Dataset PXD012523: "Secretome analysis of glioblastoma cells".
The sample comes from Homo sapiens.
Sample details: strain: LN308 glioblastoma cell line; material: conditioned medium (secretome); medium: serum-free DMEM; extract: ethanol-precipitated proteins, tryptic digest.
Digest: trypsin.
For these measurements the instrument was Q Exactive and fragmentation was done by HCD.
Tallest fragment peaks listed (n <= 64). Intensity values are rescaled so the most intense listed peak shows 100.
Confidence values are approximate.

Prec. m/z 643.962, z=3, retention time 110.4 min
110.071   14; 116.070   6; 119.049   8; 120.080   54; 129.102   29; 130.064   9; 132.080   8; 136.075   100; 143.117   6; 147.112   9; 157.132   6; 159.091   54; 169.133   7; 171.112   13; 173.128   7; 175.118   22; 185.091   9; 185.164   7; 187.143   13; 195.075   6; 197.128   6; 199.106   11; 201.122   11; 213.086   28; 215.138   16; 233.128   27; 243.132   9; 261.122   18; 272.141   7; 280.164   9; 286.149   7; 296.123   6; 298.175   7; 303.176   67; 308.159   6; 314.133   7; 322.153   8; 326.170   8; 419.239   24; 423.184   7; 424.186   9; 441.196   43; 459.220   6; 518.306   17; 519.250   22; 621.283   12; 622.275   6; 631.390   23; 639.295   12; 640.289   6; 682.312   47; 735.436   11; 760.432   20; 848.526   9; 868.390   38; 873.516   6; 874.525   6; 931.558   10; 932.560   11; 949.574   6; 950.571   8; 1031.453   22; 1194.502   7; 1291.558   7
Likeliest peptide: [+26.0157]-EGIDPTPYYWYTDQR
Match probability: 0.85
Alternatives: none close
Share of listed intensity explained: 61%
Bond coverage: 10 of 14
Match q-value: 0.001
Organism: Homo sapiens
Observed mass: 1928.864 Da
Order not shown by the fragments: E1-G2, P5-T6, P7-Y8, T12-D13
Marked peaks: 136.075 (immonium Y), 143.117 (internal GI-CO), 159.091 (immonium W), 171.112 (internal GI), 175.118 (y1+), 185.091 (a2+), 195.075 (b2-H2O+), 199.106 (internal PT), 213.086 (b2+), 233.128 (internal PY-CO), 261.122 (internal PY), 286.149 (y2-NH3+), 296.123 (internal DPT-H2O), 298.175 (a3+), 303.176 (y2+), 308.159 (b3-H2O+), 314.133 (internal DPT), 326.170 (b3+), 423.184 (b4-H2O+), 424.186 (internal PYY), 441.196 (b4+), 459.220 (internal PTPY), 519.250 (y4+), 621.283 (b6-H2O+), 639.295 (b6+), 682.312 (y5+), 868.390 (y6+), 1031.453 (y7+), 1291.558 (y9+)